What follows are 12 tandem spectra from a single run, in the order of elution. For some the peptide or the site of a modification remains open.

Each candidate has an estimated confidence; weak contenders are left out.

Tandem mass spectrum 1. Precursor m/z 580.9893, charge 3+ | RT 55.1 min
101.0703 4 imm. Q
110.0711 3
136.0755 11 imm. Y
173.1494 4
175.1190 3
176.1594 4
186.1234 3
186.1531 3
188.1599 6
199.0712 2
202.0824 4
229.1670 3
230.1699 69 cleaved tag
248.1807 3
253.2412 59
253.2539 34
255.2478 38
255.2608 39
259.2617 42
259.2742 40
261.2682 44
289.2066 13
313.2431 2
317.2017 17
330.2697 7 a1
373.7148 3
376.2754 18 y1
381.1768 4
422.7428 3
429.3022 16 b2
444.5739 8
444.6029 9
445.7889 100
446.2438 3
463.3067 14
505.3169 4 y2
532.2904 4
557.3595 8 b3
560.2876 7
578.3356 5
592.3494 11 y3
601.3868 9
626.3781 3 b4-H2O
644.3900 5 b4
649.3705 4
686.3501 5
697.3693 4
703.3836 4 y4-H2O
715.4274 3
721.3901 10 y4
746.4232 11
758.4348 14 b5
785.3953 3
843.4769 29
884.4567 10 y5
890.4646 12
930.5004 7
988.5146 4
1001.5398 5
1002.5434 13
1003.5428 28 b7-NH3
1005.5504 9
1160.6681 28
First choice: K[TMT6plex]AQSNVYESEK[TMT6plex] - 90%; or [TMT6plex]-KAQSNVYESEK[TMT6plex] - 5%
Positional isomers that this scan does not fully resolve.
Error: +0.1 ppm
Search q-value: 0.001

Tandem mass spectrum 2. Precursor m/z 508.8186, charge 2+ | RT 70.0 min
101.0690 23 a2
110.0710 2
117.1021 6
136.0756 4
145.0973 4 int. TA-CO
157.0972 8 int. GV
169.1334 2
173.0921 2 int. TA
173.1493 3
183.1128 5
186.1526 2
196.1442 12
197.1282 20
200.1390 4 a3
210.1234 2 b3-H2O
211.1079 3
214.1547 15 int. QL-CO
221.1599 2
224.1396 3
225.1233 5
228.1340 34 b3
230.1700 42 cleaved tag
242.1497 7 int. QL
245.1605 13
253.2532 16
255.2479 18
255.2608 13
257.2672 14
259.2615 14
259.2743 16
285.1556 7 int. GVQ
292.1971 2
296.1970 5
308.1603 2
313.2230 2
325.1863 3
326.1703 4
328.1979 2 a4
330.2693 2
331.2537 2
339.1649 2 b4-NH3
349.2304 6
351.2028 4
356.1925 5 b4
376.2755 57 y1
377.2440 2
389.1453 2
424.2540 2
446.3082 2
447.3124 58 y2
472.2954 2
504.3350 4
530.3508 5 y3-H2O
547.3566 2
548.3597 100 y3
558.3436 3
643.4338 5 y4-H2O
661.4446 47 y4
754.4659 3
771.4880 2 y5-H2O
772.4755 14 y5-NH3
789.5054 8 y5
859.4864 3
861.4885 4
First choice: AGVQLTAK[TMT6plex] - 99%
Error: -0.2 ppm
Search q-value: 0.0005

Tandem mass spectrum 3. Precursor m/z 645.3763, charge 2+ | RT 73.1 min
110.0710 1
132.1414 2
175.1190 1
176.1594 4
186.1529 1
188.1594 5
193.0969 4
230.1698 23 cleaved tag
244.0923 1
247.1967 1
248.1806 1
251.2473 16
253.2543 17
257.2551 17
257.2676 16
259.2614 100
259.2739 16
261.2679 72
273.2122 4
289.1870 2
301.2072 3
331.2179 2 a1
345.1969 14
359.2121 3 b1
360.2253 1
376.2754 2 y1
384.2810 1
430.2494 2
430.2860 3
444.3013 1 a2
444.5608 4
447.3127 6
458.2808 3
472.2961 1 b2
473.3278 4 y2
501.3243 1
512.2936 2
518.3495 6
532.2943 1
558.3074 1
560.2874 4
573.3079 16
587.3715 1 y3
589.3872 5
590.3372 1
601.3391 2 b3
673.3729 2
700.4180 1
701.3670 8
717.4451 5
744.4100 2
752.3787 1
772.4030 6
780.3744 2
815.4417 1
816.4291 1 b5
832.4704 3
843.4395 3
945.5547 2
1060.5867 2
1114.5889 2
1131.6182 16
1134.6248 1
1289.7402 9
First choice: [TMT6plex]-EIETNPK[TMT6plex] as its M+1 isotope - 75%; or [TMT6plex]-EVDQK[TMT6plex]GR - 10%
The evidence is split between these peptides.

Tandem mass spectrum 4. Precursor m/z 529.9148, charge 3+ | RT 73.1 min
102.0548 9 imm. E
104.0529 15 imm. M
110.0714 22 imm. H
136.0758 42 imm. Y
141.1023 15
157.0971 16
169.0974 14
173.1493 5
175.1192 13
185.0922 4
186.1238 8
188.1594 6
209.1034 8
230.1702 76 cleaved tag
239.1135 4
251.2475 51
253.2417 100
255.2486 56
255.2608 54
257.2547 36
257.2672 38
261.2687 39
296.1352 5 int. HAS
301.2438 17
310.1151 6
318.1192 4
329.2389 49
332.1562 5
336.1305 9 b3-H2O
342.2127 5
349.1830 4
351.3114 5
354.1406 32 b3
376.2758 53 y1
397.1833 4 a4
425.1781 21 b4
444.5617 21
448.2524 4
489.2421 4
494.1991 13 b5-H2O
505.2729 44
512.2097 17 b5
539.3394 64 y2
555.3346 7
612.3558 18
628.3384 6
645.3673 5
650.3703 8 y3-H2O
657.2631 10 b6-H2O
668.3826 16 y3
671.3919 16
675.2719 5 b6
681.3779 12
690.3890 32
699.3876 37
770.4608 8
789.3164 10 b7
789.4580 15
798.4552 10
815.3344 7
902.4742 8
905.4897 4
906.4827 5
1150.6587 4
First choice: DTHASYNMEYK[TMT6plex] - 99%
Error: -0.8 ppm
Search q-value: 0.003

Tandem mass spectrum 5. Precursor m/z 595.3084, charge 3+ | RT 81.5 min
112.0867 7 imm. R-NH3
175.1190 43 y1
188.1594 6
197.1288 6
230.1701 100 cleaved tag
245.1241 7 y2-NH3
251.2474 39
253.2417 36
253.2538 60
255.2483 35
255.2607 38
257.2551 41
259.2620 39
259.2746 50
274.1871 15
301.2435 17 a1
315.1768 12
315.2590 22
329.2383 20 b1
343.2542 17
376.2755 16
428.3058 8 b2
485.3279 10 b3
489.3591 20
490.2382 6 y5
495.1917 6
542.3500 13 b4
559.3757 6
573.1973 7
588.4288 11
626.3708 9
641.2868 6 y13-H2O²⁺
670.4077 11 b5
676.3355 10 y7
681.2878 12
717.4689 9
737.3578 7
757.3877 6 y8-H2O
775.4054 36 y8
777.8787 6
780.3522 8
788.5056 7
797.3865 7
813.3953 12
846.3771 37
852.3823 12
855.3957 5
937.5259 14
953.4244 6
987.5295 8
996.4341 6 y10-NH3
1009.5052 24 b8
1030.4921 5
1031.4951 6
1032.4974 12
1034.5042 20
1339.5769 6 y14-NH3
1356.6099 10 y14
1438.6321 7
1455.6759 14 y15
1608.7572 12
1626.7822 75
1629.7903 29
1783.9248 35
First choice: [TMT6plex]-VVGGQTTDVSVGGNSR with a sodium ion in place of a proton (+21.982 Da) (unlocalised) - 90%

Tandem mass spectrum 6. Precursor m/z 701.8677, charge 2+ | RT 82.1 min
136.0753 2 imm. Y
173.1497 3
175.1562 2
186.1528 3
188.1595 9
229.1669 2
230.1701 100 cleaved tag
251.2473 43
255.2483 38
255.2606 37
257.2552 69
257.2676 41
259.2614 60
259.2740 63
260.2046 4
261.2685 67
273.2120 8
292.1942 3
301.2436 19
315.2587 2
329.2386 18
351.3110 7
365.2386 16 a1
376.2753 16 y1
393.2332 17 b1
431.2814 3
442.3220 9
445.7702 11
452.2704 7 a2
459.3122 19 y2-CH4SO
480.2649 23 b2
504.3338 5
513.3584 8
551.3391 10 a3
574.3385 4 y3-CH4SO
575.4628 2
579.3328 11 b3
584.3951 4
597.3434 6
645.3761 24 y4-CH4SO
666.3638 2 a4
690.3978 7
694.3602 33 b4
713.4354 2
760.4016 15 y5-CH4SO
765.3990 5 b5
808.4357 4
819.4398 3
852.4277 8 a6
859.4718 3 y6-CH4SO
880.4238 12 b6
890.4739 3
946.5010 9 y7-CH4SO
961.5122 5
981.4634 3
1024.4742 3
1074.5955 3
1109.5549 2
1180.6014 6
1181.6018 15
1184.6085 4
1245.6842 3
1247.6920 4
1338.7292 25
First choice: [TMT6plex]-YSVN[Deamidated]ADM[Oxidation]K[TMT6plex] - 85%
Error: -0.5 ppm
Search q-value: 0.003

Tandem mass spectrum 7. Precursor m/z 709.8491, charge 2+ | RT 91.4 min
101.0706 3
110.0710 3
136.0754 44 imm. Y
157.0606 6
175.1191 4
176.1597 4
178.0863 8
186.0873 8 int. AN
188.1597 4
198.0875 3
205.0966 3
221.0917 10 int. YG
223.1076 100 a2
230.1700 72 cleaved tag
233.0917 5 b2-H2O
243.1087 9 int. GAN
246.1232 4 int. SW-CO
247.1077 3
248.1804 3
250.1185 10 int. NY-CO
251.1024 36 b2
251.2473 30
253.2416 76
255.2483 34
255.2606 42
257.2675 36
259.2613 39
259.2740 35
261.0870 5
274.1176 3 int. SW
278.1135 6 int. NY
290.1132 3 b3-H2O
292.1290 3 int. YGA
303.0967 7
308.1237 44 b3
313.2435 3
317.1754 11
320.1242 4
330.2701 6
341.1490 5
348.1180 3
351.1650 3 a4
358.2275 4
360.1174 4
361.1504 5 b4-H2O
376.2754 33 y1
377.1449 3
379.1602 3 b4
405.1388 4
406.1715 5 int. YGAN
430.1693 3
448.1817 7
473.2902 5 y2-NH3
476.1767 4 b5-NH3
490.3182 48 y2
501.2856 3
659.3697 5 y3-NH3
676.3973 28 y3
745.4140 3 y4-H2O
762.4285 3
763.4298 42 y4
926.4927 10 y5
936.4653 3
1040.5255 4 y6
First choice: SYGANYSWNK[TMT6plex] - 99%
Error: +0.5 ppm
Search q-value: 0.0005

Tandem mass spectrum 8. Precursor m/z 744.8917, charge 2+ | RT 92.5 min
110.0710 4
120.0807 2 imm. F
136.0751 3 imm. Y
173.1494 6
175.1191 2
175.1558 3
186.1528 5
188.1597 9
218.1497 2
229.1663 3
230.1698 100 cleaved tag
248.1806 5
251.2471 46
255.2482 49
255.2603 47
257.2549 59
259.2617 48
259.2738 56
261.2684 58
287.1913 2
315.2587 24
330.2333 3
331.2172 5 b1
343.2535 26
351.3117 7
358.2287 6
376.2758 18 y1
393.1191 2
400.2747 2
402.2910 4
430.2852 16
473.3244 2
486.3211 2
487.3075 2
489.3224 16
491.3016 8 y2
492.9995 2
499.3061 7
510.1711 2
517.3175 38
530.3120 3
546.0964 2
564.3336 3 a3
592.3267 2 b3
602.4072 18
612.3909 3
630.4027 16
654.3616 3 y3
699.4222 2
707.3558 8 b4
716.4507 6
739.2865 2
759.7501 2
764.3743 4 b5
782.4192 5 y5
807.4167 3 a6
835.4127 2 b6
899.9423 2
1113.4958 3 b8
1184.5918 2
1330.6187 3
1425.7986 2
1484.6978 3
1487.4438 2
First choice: [TMT6plex]-TNFDGAYN[Deamidated]K[TMT6plex] - 85%
Error: +1.8 ppm
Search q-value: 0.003

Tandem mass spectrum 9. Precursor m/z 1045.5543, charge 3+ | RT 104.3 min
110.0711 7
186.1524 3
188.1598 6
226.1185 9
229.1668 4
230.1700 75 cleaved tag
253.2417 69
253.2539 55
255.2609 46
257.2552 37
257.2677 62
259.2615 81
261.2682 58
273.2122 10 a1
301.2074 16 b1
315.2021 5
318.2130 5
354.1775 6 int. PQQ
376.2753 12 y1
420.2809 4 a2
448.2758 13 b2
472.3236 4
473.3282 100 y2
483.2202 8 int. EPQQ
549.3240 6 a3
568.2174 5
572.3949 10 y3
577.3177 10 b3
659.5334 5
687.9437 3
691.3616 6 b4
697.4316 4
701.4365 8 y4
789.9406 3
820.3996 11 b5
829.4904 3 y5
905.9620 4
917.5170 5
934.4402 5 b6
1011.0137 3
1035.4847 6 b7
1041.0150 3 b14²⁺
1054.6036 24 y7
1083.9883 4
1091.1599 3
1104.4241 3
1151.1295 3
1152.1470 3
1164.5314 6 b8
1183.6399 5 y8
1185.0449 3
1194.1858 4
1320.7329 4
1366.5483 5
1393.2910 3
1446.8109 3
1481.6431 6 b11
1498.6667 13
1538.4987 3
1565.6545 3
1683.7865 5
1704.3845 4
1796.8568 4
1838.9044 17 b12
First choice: [TMT6plex]-AFENENTESETK[TMT6plex]IEPQQEVPK[TMT6plex] - 99%
Error: +0.7 ppm
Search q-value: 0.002

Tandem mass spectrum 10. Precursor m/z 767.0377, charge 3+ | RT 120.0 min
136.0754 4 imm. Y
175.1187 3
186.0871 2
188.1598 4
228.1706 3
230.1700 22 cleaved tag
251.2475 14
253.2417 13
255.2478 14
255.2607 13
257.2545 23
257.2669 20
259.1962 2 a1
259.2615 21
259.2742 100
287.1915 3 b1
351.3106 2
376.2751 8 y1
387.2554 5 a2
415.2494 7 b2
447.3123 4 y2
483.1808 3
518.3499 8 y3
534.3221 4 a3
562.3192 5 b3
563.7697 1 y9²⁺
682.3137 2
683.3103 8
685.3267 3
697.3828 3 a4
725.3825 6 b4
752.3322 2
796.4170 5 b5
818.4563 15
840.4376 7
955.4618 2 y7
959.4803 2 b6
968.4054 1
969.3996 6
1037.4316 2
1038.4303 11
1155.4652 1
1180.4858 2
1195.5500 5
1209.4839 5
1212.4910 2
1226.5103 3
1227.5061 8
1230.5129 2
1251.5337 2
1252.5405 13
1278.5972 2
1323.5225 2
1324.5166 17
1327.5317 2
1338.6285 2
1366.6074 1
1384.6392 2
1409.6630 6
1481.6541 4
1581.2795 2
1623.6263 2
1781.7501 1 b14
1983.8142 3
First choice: [TMT6plex]-GQFYAYVDGNNGEDAAK[TMT6plex], carrying a sodium ion in place of a proton (+21.982 Da) at an undetermined site - 40%

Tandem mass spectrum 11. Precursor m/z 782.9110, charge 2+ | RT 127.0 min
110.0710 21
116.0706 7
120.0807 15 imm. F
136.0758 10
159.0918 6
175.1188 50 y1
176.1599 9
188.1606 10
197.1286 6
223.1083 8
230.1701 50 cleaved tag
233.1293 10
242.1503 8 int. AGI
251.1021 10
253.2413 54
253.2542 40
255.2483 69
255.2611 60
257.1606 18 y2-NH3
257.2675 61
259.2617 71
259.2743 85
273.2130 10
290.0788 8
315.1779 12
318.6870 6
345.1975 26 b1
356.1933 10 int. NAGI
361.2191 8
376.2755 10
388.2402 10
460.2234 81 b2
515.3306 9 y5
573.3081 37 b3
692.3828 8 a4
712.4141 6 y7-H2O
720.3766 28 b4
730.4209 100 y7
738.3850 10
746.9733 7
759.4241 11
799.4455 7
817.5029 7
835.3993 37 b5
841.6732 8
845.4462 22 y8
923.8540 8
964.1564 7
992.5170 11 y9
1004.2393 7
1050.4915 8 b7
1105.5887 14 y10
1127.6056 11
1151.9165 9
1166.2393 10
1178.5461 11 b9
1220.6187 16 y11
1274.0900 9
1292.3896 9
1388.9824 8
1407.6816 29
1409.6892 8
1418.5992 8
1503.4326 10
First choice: [TMT6plex]-DDLFN[Deamidated]TNAGIVR - 99%
Error: -1.4 ppm
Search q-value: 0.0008

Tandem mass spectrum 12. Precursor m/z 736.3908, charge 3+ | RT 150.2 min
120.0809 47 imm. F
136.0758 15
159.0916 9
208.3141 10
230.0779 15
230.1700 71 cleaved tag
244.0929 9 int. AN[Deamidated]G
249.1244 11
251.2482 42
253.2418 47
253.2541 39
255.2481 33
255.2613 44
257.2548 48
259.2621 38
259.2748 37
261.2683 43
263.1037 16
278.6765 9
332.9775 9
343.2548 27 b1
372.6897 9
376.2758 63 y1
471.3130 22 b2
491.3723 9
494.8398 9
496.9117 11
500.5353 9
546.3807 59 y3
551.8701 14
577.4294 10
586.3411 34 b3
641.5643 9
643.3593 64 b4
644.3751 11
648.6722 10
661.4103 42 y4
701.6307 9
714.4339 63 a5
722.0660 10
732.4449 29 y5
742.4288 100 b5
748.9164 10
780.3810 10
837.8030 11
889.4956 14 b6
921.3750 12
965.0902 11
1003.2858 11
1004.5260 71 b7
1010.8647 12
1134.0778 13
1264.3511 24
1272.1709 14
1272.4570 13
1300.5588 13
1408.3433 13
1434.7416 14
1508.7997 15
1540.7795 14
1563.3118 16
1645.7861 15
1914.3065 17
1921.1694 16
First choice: [TMT6plex]-IQDGVFDIN[Deamidated]NEAN[Deamidated]GIK[TMT6plex] - 60%; or [TMT6plex]-IQDGVFDINN[Deamidated]EAN[Deamidated]GIK[TMT6plex] - 35%
Positional isomers that this scan does not fully resolve.

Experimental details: Sample: Mytilus galloprovincialis. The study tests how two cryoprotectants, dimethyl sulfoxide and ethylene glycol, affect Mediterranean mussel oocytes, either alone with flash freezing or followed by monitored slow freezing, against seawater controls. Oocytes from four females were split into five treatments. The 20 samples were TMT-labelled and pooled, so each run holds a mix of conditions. Recorded for this sample: material: oocytes; multiplexed conditions: seawater control, DMSO 1.5 M, ethylene glycol 1.5 M, each cryoprotectant with flash freezing or monitored slow freezing; fraction: 3. Digestion: trypsin. Recorded on LTQ Orbitrap Elite.